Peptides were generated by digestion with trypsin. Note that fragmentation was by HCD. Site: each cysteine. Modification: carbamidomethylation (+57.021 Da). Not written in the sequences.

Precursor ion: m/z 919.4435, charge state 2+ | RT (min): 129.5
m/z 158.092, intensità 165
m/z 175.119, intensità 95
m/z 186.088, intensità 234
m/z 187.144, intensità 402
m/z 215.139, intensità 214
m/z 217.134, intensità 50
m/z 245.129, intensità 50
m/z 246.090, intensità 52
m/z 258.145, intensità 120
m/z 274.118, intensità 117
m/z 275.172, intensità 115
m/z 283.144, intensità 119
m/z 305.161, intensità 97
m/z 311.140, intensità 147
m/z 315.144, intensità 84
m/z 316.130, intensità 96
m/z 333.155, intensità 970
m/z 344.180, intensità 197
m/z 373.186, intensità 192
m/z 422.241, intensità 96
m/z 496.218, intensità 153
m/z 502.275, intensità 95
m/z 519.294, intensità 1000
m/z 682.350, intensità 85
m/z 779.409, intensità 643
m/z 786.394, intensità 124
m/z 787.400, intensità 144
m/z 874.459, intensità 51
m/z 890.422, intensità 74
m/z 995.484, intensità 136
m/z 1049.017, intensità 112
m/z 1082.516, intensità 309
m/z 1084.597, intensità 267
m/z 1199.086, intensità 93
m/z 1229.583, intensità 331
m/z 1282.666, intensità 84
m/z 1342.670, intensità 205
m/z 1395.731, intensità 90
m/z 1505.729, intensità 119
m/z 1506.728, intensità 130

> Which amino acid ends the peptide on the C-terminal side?
K, lysine.

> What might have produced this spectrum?
NAFYLFSSEPYPFQK
Chance of being right: 99%
Other contenders: none found

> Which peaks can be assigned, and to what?
275.172: y2, 422.241: y3, 519.294: y4, 682.350: y5, 779.409: y6, 995.484: y8, 1082.516: y9, 1229.583: y10, 1342.670: y11, 1505.729: y12, 186.088: b2, 333.155: b3, 496.218: b4, 258.145: y2-NH3, 315.144: b3-H2O, 316.130: b3-NH3, 158.092: a2, 305.161: a3, 217.134: internal PF-CO, 245.129: internal PF, 283.144: internal FY-CO, 311.140: internal FY, 373.186: internal PFQ, 1506.728: y12 iso1

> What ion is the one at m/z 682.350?
That peak, m/z 682.350, is y5: the last 5 residues (YPFQK), charge 1+.

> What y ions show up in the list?
y2, y3, y4, y5, y6, y8, y9, y10, y11 and y12.